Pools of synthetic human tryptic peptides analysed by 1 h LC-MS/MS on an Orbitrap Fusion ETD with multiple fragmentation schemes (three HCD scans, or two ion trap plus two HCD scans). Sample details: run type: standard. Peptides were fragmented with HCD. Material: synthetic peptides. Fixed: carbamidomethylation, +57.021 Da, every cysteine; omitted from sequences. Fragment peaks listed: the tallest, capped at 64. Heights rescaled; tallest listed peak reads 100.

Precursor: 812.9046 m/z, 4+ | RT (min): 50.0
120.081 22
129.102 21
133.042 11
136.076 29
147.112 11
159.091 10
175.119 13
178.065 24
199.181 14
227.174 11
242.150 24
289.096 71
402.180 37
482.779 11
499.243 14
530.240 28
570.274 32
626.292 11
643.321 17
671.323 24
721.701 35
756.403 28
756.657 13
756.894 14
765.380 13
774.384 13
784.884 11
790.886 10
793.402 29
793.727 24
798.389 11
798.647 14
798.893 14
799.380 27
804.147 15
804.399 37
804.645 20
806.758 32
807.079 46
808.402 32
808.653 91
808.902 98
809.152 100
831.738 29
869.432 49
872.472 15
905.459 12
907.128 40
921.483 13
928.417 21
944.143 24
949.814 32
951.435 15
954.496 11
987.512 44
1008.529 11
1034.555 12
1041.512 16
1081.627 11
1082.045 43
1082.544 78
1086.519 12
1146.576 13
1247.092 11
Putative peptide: CQLQLLDSGAPEYKVIQTYLEQTGSNHR
Match confidence: 90%
Modifications: only the fixed ones; Calculated monoisotopic mass: 3247.5932 Da; Precursor mass error: -1.2 ppm; Intensity explained: 67%; Observed mass: 3247.589 Da; Stretches of unproven order: C1-Q2, S8-A10, P11-Y19, G24-H27
Fragment assignments: 809.152: prec-NH3^4 2nd isotope, 808.902: prec-NH3^4 isotope, 808.653: prec-NH3^4, 1082.544: y18^2 isotope, 289.096: b2, 869.432: y23^3, 987.512: y26^3, 1082.045: y18^2, 907.128: y24^3, 402.180: b3, 721.701: y18^3, 949.814: y25^3, 570.274: y5, 808.402: prec-H2O^4, 831.738: y22^3, 793.402: y21^3, 136.076: imm. Y, 530.240: b4, 756.403: b6, 799.380: y7, 242.150: int QL, 671.323: y6, 928.417: y8, 643.321: b5, 1041.512: y9, 199.181: int LL-CO, 175.119: y1, 1086.519: b10, 626.292: b5-NH3, 133.042: a1, 227.174: int LL